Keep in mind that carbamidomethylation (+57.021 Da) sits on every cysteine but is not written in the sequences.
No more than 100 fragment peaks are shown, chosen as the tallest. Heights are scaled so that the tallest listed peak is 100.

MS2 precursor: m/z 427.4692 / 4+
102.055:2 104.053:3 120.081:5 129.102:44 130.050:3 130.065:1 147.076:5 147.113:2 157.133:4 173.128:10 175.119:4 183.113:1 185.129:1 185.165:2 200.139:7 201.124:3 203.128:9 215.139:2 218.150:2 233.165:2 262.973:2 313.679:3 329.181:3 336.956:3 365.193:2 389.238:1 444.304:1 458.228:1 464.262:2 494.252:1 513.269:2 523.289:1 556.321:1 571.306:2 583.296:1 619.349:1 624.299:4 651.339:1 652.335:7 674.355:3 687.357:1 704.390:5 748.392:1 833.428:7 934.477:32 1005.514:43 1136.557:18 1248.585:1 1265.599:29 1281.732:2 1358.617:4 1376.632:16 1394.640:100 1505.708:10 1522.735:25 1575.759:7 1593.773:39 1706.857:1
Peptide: IAKEEMATEMERLR [0.99]
Theoretical neutral mass: 1705.8491 Da
Bond coverage: 11 of 13
Protein match: Cysteine desulfurase IscS (iscS, P0A6B9)
Organism: Escherichia coli
Neutral mass: 1705.848 Da
Residues whose order the peaks leave open: M10-E11, R12-L13
Peak labels: 1394.640 (y11) | 1005.514 (y8) | 1593.773 (y13) | 934.477 (y7) | 1265.599 (y10) | 1522.735 (y12) | 1136.557 (y9) | 1376.632 (y11-H2O) | 1505.708 (y12-NH3) | 200.139 (internal AK) | 1575.759 (y13-H2O) | 833.428 (y6) | 704.390 (y5) | 175.119 (y1) | 157.133 (a2) | 624.299 (y10-H2O(2+)) | 104.053 (imm(M)) | 329.181 (internal AKE) | 102.055 (imm(E)) | 571.306 (b5) | 556.321 (y4-NH3) | 1706.857 (parent) | 458.228 (internal AKEE) | 444.304 (y3) | 494.252 (y8-H2O(2+)) | 185.129 (b2) | 687.357 (y5-NH3)

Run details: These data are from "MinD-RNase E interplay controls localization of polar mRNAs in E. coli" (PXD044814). The sample under study is from Escherichia coli. Minicells purified and lysed; anti-GFP pull-down of MS2-GFP-bound mRNA-protein complexes; on-bead trypsin digestion, C18 stage tips; nano-UPLC (Easy-nLC1000) 240-min gradient on Q Exactive Plus, HCD; MaxQuant/Perseus analysis. Sample conditions: strain: chi1488 (minicell-producing); material: minicells (cell poles); extract: anti-GFP pull-down of MS2-GFP-bound RNA, on-bead tryptic digest. The digesting enzyme was trypsin. Data were collected on Q Exactive Plus. Fragment peaks have been charge-reduced to 1+ wherever their charge could be determined.